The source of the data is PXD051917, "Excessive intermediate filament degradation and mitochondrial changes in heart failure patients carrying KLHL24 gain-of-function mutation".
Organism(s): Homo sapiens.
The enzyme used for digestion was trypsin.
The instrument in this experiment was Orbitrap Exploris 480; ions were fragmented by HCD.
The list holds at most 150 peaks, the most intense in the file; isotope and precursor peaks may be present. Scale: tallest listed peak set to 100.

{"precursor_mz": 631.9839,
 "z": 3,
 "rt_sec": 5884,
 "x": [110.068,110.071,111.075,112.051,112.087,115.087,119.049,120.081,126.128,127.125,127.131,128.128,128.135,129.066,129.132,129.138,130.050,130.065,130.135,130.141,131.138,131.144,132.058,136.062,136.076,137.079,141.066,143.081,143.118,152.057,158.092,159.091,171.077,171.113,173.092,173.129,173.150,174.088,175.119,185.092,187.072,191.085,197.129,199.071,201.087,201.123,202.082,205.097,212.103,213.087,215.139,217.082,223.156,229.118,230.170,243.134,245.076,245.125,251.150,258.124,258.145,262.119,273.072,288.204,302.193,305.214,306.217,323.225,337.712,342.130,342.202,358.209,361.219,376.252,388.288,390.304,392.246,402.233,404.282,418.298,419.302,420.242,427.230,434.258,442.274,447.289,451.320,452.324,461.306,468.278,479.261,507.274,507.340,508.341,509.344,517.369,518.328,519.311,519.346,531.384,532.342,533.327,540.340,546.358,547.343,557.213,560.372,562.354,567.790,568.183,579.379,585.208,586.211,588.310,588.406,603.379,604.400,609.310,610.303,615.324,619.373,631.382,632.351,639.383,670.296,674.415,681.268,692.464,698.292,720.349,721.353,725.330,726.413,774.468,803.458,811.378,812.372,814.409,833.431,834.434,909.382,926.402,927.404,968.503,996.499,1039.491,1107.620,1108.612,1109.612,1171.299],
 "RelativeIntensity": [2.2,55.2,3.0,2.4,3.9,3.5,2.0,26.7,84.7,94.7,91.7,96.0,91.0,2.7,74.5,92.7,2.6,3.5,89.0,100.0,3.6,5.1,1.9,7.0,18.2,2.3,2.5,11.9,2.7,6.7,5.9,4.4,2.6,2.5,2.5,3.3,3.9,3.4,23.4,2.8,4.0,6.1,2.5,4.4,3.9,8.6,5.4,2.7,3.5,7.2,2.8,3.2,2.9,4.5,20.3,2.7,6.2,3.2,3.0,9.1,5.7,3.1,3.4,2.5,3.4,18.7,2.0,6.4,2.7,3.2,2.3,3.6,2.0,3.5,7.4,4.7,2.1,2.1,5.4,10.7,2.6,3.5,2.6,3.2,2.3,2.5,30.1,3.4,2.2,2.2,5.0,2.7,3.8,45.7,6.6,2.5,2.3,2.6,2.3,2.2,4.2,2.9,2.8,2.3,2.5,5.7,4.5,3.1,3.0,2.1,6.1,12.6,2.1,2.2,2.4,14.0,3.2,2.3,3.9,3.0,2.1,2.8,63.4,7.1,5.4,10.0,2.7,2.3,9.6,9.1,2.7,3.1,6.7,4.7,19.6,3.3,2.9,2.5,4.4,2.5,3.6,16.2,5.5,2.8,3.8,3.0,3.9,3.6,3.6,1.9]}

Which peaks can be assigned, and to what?
451.320: y1, 508.341: y2, 639.383: y3, 726.413: y4, 202.082: b2, 585.208: b5, 698.292: b6, 811.378: b7, 926.402: b8, 1039.491: b9, 568.183: b5-NH3, 681.268: b6-NH3, 909.382: b8-NH3, 174.088: a2, 557.213: a5, 670.296: a6, 342.202: internal-LLD, 479.261: internal-HLLD, 110.071: immonium H, 305.214: whole tag, 126.128: reporter ion, 127.125: reporter ion, 127.131: reporter ion, 128.128: reporter ion, 128.135: reporter ion, 129.132: reporter ion, 129.138: reporter ion, 130.135: reporter ion, 130.141: reporter ion, 131.138: reporter ion, 131.144: reporter ion, 111.075: immonium H iso1, 306.217: whole tag iso1, 452.324: y1 iso1, 509.344: y2 iso1, 586.211: b5 iso1, 927.404: b8 iso1

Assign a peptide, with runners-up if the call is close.
NSDMHLLDLESMGK(tmtpro)
Confidence: very high, 99%
Competing matches: n/a

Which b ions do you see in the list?
b2, b5, b6, b7, b8 and b9.

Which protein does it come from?
Rab GTPase-activating protein 1 (RABGAP1, Q9Y3P9), residues 359 to 372.

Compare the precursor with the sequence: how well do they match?
Computed m/z 631.9838, giving +0.1 ppm error.